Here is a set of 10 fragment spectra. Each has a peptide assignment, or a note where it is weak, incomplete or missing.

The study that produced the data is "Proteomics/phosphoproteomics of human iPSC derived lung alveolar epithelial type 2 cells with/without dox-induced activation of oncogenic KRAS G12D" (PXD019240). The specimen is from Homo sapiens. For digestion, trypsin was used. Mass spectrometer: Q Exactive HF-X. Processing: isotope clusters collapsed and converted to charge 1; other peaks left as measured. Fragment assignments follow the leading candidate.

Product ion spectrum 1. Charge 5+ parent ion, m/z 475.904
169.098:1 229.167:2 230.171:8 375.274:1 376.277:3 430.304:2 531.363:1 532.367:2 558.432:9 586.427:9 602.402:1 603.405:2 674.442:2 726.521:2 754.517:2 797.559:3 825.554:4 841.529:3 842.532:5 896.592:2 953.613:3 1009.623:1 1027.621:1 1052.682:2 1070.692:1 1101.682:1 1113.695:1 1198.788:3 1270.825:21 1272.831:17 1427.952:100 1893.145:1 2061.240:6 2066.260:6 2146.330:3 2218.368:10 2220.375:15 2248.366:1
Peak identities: 230.171 whole tag, 376.277 y1, 1027.621 b5, 1009.623 b5-H2O
Peptide: [TMT6plex]-VK[TMT6plex]PEDK[TMT6plex]K[TMT6plex]EEK[TMT6plex]
How sure: 50%

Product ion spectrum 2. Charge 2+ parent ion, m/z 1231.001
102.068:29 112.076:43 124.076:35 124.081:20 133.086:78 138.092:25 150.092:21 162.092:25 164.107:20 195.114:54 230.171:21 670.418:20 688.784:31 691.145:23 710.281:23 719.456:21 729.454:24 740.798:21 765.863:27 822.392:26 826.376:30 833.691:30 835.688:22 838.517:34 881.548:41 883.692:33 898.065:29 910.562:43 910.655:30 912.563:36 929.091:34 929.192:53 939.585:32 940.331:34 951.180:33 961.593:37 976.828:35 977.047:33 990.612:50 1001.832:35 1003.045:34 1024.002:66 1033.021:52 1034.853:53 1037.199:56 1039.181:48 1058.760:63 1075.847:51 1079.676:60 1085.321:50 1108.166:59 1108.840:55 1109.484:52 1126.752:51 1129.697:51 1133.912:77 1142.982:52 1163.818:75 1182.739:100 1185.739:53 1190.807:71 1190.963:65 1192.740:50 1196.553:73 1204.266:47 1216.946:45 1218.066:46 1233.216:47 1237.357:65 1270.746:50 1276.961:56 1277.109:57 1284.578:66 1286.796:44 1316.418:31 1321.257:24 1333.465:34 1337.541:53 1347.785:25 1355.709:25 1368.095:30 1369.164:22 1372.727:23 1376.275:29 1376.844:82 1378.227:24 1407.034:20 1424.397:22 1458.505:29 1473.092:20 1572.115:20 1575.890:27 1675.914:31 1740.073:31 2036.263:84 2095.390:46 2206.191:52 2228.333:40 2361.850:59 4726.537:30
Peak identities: no ion series assigned
Peptide: none found

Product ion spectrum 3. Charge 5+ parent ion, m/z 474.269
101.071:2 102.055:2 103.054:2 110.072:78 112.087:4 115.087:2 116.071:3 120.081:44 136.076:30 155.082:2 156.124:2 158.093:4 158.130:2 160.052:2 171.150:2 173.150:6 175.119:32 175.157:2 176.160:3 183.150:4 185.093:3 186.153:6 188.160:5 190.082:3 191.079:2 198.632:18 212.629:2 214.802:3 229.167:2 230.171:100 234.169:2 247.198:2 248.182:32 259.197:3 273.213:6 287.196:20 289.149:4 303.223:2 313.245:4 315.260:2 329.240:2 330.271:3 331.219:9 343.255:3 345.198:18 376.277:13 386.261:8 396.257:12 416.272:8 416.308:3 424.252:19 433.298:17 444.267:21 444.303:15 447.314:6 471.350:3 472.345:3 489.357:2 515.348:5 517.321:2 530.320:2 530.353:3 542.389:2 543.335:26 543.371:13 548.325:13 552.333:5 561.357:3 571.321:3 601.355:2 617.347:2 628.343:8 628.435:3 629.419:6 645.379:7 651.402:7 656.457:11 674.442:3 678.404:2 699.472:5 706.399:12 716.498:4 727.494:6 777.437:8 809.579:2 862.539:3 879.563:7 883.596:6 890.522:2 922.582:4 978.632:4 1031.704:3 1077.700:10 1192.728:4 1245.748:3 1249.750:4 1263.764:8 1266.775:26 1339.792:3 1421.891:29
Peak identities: no ion series assigned
Peptide: unknown

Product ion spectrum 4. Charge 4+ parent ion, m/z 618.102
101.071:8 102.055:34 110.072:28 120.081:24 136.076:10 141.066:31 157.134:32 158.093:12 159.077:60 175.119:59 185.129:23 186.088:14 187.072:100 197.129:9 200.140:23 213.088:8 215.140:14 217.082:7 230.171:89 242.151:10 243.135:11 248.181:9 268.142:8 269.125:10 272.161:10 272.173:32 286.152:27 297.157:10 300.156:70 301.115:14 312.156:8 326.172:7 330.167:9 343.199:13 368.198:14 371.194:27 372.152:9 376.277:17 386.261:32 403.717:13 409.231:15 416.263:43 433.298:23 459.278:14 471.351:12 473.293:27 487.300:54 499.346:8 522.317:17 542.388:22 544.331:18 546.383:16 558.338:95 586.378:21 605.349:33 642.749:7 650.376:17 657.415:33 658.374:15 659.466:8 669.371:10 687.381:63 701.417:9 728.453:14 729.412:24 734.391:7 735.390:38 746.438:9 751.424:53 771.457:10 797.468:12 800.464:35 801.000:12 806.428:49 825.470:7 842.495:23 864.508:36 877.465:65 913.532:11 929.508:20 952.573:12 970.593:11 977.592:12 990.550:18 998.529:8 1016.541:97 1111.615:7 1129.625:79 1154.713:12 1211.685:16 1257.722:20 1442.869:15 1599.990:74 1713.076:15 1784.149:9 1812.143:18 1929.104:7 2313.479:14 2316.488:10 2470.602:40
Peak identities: no ion series assigned
Peptide: unidentified

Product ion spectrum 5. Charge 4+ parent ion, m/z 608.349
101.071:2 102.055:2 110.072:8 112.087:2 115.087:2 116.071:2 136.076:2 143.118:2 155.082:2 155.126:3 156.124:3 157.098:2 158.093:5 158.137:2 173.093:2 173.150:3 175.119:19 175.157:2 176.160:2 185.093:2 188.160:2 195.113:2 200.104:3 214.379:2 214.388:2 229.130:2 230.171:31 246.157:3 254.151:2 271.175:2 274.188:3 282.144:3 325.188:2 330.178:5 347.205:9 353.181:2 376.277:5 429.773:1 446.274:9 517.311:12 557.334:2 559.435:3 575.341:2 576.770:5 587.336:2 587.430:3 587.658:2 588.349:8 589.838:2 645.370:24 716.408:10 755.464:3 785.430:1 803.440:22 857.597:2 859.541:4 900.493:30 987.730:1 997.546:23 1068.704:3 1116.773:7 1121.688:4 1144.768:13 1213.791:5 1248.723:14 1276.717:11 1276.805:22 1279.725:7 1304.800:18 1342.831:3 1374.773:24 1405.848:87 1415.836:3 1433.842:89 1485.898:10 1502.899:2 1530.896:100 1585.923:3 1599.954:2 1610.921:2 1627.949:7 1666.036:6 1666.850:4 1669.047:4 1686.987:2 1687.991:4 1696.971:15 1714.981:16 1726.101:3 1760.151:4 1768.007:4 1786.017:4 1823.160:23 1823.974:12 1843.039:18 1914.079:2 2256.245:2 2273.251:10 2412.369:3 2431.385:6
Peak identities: no ion series assigned
Peptide: unassigned

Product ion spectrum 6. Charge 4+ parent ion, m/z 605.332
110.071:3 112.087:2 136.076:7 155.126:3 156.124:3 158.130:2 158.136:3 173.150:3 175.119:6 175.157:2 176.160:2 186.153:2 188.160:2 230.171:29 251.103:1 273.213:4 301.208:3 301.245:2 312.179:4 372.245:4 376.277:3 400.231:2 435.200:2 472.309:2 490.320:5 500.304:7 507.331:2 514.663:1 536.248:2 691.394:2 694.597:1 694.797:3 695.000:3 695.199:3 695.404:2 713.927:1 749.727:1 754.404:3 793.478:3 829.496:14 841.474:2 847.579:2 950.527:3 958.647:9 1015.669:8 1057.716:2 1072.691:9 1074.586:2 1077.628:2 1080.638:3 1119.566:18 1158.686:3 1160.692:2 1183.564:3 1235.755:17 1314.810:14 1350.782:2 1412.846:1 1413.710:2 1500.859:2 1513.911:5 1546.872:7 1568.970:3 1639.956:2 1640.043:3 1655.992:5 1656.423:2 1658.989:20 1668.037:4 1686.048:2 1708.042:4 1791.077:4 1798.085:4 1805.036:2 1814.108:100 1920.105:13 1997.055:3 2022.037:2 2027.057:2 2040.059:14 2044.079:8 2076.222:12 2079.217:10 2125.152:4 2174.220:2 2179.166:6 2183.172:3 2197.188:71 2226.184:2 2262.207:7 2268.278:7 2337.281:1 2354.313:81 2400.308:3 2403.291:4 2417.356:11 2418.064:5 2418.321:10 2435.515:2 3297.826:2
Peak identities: no ion series assigned
Peptide: not identified

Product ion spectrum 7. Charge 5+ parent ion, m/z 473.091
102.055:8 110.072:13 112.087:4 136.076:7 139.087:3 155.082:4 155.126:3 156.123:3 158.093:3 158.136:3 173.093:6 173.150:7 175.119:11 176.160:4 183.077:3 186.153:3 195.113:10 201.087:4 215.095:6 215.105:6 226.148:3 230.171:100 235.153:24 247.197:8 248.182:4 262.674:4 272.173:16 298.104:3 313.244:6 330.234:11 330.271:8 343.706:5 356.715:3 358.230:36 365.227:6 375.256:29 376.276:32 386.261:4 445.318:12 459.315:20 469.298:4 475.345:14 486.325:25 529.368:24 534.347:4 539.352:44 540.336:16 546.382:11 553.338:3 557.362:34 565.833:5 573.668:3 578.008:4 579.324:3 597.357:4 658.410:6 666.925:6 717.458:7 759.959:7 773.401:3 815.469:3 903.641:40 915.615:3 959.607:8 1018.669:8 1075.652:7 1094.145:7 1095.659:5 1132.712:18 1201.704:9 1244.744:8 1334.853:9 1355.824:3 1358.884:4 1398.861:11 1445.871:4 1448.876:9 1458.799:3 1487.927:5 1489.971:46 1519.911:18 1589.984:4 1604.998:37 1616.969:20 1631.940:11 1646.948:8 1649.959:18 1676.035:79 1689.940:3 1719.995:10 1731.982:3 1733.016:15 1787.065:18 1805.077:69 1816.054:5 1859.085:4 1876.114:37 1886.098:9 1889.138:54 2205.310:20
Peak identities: 230.171 whole tag, 903.641 y4, 358.230 b1, 376.276 y1, 330.234 a1, 102.055 imm E, 1018.669 y5, 1458.799 b9
Peptide: [TMT6plex]-QSEANNK[TMT6plex]LDIK[TMT6plex]GK[TMT6plex]
How sure: 25%

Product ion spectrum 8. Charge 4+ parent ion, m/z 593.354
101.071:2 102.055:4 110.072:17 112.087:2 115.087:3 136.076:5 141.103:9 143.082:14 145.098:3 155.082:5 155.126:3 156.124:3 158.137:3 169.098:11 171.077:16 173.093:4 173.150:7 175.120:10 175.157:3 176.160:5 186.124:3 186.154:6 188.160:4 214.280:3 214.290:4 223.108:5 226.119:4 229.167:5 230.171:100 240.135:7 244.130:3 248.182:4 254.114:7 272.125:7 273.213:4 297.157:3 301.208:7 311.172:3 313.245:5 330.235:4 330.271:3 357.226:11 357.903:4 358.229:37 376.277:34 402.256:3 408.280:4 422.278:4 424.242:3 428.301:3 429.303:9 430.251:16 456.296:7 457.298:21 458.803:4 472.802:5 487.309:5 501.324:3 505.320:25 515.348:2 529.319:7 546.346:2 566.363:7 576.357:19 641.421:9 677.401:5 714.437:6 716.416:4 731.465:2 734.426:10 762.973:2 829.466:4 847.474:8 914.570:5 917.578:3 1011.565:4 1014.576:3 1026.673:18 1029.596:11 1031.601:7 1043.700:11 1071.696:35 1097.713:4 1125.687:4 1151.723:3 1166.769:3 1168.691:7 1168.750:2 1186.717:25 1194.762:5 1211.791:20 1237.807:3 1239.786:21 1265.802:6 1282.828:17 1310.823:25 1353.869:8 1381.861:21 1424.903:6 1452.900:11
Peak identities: no ion series assigned
Peptide: no peptide assigned

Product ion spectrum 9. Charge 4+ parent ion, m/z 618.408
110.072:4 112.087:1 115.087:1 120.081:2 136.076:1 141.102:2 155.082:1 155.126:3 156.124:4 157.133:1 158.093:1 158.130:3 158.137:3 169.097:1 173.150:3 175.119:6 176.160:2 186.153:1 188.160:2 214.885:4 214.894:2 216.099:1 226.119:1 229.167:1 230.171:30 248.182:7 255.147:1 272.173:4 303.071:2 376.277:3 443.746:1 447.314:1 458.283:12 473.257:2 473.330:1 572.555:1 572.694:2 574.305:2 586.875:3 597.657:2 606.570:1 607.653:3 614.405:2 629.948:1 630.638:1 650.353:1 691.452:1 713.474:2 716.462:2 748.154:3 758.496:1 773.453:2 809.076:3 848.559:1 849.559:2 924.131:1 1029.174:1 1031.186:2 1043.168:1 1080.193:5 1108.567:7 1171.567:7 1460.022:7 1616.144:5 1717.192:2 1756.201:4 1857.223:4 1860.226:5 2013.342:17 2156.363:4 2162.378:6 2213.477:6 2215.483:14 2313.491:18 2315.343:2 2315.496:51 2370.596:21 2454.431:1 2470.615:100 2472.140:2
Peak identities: no ion series assigned
Peptide: not identified

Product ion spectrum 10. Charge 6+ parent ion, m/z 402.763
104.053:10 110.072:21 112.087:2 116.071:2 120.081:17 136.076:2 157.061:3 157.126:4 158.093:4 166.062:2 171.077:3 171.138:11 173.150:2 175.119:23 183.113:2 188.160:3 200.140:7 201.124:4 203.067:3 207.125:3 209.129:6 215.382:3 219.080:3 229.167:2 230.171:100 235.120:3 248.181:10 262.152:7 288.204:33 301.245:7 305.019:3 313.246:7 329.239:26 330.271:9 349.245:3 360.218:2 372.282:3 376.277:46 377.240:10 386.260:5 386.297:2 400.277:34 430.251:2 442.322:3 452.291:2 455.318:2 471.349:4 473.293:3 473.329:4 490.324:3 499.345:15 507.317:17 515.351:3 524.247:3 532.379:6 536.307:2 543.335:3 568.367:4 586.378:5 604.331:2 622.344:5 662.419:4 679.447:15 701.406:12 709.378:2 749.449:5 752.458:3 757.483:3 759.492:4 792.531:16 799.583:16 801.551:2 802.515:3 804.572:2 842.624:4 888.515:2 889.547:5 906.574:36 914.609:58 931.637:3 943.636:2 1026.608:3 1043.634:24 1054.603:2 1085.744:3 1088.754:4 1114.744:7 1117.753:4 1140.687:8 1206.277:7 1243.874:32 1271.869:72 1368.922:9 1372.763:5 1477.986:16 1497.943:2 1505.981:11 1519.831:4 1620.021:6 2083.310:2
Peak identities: no ion series assigned
Peptide: no confident match